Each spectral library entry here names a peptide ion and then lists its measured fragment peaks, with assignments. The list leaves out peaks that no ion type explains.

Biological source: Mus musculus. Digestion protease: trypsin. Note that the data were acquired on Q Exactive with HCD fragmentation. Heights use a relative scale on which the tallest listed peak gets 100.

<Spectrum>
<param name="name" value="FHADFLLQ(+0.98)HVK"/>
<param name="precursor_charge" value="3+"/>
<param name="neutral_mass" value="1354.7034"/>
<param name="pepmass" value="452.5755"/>
<mz>110.072 120.081 129.103 130.087 147.113 199.181 209.140 227.176 237.135 246.182 257.140 267.110 285.136 313.189 324.133 334.141 356.173 366.179 380.194 383.241 403.555 471.200 479.264 494.273 512.284 590.272 604.827 618.268 625.368 703.354 731.353 738.452</mz>
<intensity>58 100 20 15 18 3 11 3 15 16 10 18 50 12 8 3 10 23 38 29 4 39 17 18 42 27 4 73 85 8 28 8</intensity>
<ion>"imm(H)" "imm(F)" "y1-H2O+" "y1-NH3+" "y1+" "internal LL-CO" "internal HV-CO" "internal LL" "internal HV" "y2+" "a2+" "internal Q(+0.98)H" "b2+" "y5++" "internal HAD" "internal ADF" "b3+" "b6++" "internal LQ(+0.98)H" "y3+" "y10+++" "b4+" "internal LQ(+0.98)HV" "y4-H2O+" "y4+" "a5+" "y10++" "b5+" "y5+" "a6+" "b6+" "y6+"</ion>
</Spectrum>
ID confidence: 99%

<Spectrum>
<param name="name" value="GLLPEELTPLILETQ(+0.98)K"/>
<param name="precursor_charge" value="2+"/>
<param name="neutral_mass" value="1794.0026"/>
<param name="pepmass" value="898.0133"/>
<mz>129.103 130.087 143.119 147.113 171.113 183.150 199.108 199.181 211.145 215.140 227.103 227.177 243.134 284.197 356.146 377.207 469.230 506.248 570.279 619.330 732.415 747.407 756.415 812.956 942.554 1043.599 1156.686 1285.725 1414.777 1511.822</mz>
<intensity>14 6 20 13 18 4 23 5 4 7 40 5 6 11 55 6 33 6 19 20 4 18 82 13 100 55 30 24 6 46</intensity>
<ion>"y1-H2O+" "y1-NH3+" "a2+" "y1+" "b2+" "internal LP-CO" "internal TP" "internal LL-CO" "internal LP" "internal LT" "internal PE" "internal LL" "internal EL" "b3+" "internal PEE" "y3+" "internal LPEE" "y4+" "internal PEELT" "y5+" "y6+" "y13-H2O++" "y13++" "y14++" "y8+" "y9+" "y10+" "y11+" "y12+" "y13+"</ion>
</Spectrum>
ID confidence: 98%